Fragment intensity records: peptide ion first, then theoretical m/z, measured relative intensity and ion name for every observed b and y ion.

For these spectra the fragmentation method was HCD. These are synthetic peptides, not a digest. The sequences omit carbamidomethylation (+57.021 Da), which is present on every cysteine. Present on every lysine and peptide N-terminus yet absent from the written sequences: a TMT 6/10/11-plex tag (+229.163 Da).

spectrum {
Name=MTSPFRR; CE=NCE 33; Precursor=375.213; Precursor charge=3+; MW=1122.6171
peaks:
(175.119 100)(y1) (462.258 89)(b2) (549.290 61)(b3) (361.211 58)(b1) (288.174 32)(y4(2+)) (382.214 28)(y6(2+)) (475.260 22)(b6(2+)) (331.690 13)(y5(2+)) (575.341 11)(y4) (478.288 7)(y3)
(331.220 5)(y2) (763.421 5)(y6) (793.412 5)(b5) (646.343 4)(b4) (166.114 3)(y2(2+)) (662.373 3)(y5) (239.648 2)(y3(2+))
}

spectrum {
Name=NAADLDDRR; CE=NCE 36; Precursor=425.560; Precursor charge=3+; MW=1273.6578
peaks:
(223.627 100)(y3(2+)) (166.114 61)(y2(2+)) (601.314 57)(b4) (175.119 47)(y1) (337.683 37)(y5(2+)) (415.250 34)(b2) (344.213 20)(b1) (486.287 19)(b3) (331.220 12)(y2) (829.425 12)(b6)
(281.141 4)(y4(2+)) (466.233 4)(y8(2+)) (561.274 3)(y4) (944.452 3)(b7)
}

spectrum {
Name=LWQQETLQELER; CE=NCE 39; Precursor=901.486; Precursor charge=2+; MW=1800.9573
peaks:
(343.254 100)(b1) (175.119 70)(y1) (1459.718 44)(y11) (529.334 37)(b2) (657.392 35)(b3) (417.246 29)(y3) (914.493 25)(b5) (1145.580 24)(y9) (888.479 23)(y7) (785.451 21)(b4)
(1015.541 19)(b6) (1017.521 17)(y8) (1273.638 17)(y10) (787.431 10)(y6) (674.347 8)(y5) (546.288 7)(y4) (304.162 6)(y2) (1385.726 6)(b9)
}

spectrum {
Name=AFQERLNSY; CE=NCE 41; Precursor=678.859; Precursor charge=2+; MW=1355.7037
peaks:
(576.334 100)(b3) (448.276 83)(b2) (301.207 71)(b1) (705.377 66)(b4) (652.341 40)(y5) (431.243 36)(b5(2+)) (1056.511 35)(y8) (269.113 27)(y2) (182.081 23)(y1) (909.442 15)(y7)
(781.384 14)(y6) (544.806 10)(b7(2+)) (588.322 9)(b8(2+)) (455.225 4)(y7(2+)) (974.562 4)(b6) (487.785 3)(b6(2+))
}

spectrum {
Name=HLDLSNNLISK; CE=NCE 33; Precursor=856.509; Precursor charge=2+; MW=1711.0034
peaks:
(595.340 100)(b3) (376.276 85)(y1) (367.229 74)(b1) (463.308 65)(y2) (1117.678 44)(y8) (480.313 40)(b2) (576.392 37)(y3) (708.424 33)(b4) (1004.594 28)(y7) (1136.626 27)(b8)
(1345.789 26)(y10) (1232.705 24)(y9) (1023.542 16)(b7) (803.519 15)(y5) (1249.710 12)(b9) (917.562 11)(y6) (512.275 9)(b7(2+))
}

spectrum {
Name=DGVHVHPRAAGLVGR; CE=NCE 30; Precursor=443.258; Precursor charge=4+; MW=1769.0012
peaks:
(442.912 100)(b11(3+)) (517.304 81)(y10(2+)) (448.775 67)(y9(2+)) (319.677 48)(b4(2+)) (566.839 43)(y11(2+)) (501.287 42)(b3) (345.197 35)(b1) (423.914 33)(y12(3+)) (638.346 21)(b4) (175.119 12)(y1)
(437.740 10)(b6(2+)) (737.414 10)(b5) (402.219 8)(b2) (331.209 7)(y3) (635.354 7)(b10(2+)) (369.211 6)(b5(2+)) (376.547 6)(b8(3+)) (378.228 6)(y11(3+)) (475.944 6)(y14(3+)) (720.407 5)(b12(2+))
(232.140 4)(y2) (400.226 3)(b9(3+)) (643.389 3)(y7) (286.679 2)(y6(2+)) (480.607 2)(b12(3+))
}

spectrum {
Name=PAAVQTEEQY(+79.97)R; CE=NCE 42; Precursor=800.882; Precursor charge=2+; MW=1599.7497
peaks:
(469.297 100)(b3) (398.260 87)(b2) (175.119 73)(y1) (568.366 61)(b4) (696.424 40)(b5) (546.207 26)(y3) (926.514 23)(b7) (675.250 20)(y4) (1055.557 20)(b8) (1426.645 17)(b10)
(797.472 15)(b6) (905.340 15)(y6) (418.149 14)(y2) (1203.504 14)(y9) (1132.467 10)(y8) (1183.616 7)(b9) (327.223 6)(b1) (804.292 5)(y5)
}

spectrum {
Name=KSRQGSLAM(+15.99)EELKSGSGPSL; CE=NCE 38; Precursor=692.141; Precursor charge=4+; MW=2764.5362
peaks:
(316.187 100)(y3) (817.460 85)(b17(3+)) (643.901 75)(b8(2+)) (564.643 72)(b11(3+)) (721.424 69)(b13(3+)) (478.615 63)(b9(3+)) (521.629 62)(b10(3+)) (750.435 54)(b14(3+)) (798.452 42)(b16(3+)) (769.442 35)(b15(3+))
(373.208 34)(y4) (608.382 31)(b7(2+)) (429.603 28)(b8(3+)) (846.461 28)(b11(2+)) (219.134 27)(y2) (961.552 27)(y8) (717.419 25)(b9(2+)) (781.940 25)(b10(2+)) (132.102 23)(y1) (1074.636 17)(y9)
(602.343 14)(y10(2+)) (587.428 10)(b1) (878.821 8)(b19(3+)) (294.218 7)(b1(2+)) (415.784 7)(b3(2+)) (551.840 7)(b6(2+)) (460.240 6)(y5) (368.229 4)(b6(3+)) (517.262 4)(y6)
}

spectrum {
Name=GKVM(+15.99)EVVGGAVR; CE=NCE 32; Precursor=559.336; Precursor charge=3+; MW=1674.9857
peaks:
(175.119 100)(y1) (701.910 99)(b10(2+)) (559.836 79)(b6(2+)) (666.391 51)(b9(2+)) (751.444 50)(b11(2+)) (558.336 38)(y6) (510.302 34)(b5(2+)) (657.404 34)(y7) (459.267 32)(y5) (609.370 31)(b7(2+))
(372.263 27)(b3(2+)) (786.447 22)(y8) (637.881 18)(b8(2+)) (322.728 14)(b2(2+)) (445.780 14)(b4(2+)) (933.482 7)(y9) (695.408 5)(y11(2+)) (287.192 3)(b1)
}

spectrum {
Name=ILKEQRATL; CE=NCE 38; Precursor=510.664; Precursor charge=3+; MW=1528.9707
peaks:
(471.823 100)(b4(2+)) (407.302 41)(b3(2+)) (594.369 28)(y8(2+)) (535.852 27)(b5(2+)) (343.254 26)(b1) (588.346 25)(y5) (233.150 20)(y2) (132.102 13)(y1) (537.827 12)(y7(2+)) (456.338 9)(b2)
(460.288 4)(y4) (717.389 3)(y6) (304.187 1)(y3)
}

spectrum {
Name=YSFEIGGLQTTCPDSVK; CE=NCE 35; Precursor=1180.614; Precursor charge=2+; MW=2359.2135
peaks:
(756.377 100)(b4) (562.376 86)(y3) (376.276 68)(y1) (774.456 62)(y5) (869.461 36)(b5) (983.504 35)(b7) (934.487 28)(y6) (393.234 27)(b1) (480.266 27)(b2) (1491.767 26)(y12)
(1096.588 24)(b8) (1136.582 24)(y8) (627.334 23)(b3) (1224.646 23)(b9) (926.482 20)(b6) (1035.534 17)(y7) (475.344 14)(y2) (1325.694 12)(b10) (1264.641 11)(y9) (1434.746 11)(y11)
(984.501 10)(y16(2+)) (1426.742 9)(b11) (1604.852 9)(y13) (1586.772 8)(b12) (1798.852 8)(b14) (1377.724 6)(y10) (677.403 4)(y4)
}

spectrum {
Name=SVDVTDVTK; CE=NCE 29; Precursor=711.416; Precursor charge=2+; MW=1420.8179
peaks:
(531.298 100)(b3) (846.441 89)(b6) (576.392 82)(y3) (891.535 79)(y6) (792.466 39)(y5) (1006.562 30)(y7) (416.271 24)(b2) (376.276 23)(y1) (477.323 22)(y2) (630.366 22)(b4)
(945.509 22)(b7) (691.419 19)(y4) (1105.630 17)(y8) (317.202 15)(b1) (731.414 12)(b5)
}